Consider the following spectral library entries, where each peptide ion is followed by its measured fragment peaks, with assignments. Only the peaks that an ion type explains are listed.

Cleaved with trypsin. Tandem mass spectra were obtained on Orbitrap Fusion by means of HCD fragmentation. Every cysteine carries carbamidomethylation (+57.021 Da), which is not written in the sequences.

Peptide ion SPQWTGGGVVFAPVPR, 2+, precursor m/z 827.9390
157.097  301 a2
159.076  109 int(TG)
159.092  252 Imm-W
185.092  375 b2
226.119  397 int(PQ)
272.172  305 y2
295.140  155 b3-18
313.151  264 b3
345.157  127 int(WTG)
468.293  252 y4
539.330  250 y5
686.398  253 y6
785.470  262 y7
941.559  182 y9
998.580  239 y10
1055.599  825 y11
1156.646  999 y12
1342.726  578 y13
1470.782  134 y14
Match probability: 99%

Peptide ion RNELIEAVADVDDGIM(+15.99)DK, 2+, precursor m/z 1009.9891
242.149  358 int(AVA)
262.139  331 y2
339.166  218 int(NEL-18)
345.177  381 y3-64
357.177  337 int(NEL)
409.175  438 y3
515.281  232 y5-64
579.280  413 y5
694.309  265 y6
755.401  295 b6
826.442  284 b7
925.505  426 b8
977.989  999 parent-64^2
996.540  235 b9
1111.571  616 b10
1210.640  214 b11
1325.670  440 b12
1440.700  376 b13
1497.715  229 b14
Match probability: 99%

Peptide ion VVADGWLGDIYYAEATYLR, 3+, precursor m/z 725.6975
159.091  132 Imm-W
171.149  330 a2
175.118  303 y1
199.144  199 b2
244.092  221 int(ADG)
286.139  117 int(VAD)
288.202  140 y2
451.265  206 y3
552.313  360 y4
623.350  616 y5
628.308  127 b6
752.393  619 y6
823.429  999 y7
913.440  297 b9
986.493  683 y8
1026.522  242 b10
1149.554  387 y9
1189.586  194 b11
1434.687  133 y12
Match probability: 99%